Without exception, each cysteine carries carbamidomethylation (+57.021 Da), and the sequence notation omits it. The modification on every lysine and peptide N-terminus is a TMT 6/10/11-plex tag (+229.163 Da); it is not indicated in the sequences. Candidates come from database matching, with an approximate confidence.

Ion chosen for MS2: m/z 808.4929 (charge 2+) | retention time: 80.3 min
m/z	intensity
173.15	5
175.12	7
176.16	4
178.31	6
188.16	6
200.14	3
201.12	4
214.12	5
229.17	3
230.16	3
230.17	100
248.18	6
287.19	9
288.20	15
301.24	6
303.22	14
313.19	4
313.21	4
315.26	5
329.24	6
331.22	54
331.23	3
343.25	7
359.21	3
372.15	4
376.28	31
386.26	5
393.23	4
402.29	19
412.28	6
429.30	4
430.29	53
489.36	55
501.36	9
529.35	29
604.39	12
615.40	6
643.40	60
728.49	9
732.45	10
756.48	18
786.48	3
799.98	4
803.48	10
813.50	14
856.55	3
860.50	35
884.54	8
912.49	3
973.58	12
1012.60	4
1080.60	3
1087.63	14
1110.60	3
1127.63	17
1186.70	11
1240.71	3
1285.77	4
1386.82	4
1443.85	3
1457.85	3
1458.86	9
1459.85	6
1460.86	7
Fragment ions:
- 376.28: y1 +K
- 489.36: y2 +L
- 604.39: y3 +D
- 732.45: y4 +Q
- 803.48: y5 +A
- 860.50: y6 +G
- 973.58: y7 +I
- 1087.63: y8 +N
- 1186.70: y9 +V
- 1285.77: y10 +V
- 331.22: b1 +T
- 430.29: b2 +V
- 529.35: b3 +V
- 643.40: b4 +N
- 756.48: b5 +I
- 813.50: b6 +G
- 884.54: b7 +A
- 1012.60: b8 +Q
- 1127.63: b9 +D
- 1240.71: b10 +L
- 412.28: b2-H2O
- 1110.60: b9-NH3
- 303.22: a1
- 402.29: a2
- 501.36: a3
- 615.40: a4
- 728.49: a5
- 856.55: a7
- 799.98: prec-NH3 2+
- 214.12: int VN
- 313.19: int VVN
- 372.15: int GAQD
- 230.17: tag ion
Best candidate: TVVNIGAQDLK
Estimated probability: 0.99
Modified residues: only the fixed ones | Molecular formula: C66[13C]8H128N16[15N]2O21 | Monoisotopic mass: 1614.9711 Da | Intensity explained: 80% | Bond coverage: 10 of 10 | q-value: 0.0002 | Protein's organism: Mus musculus | Residues the ladder does not order: none

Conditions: The sample comes from Mus musculus. Conditions of this sample: material: jejunal tissue. Protein cleavage by trypsin. Run on Orbitrap Fusion Lumos, fragmented with HCD.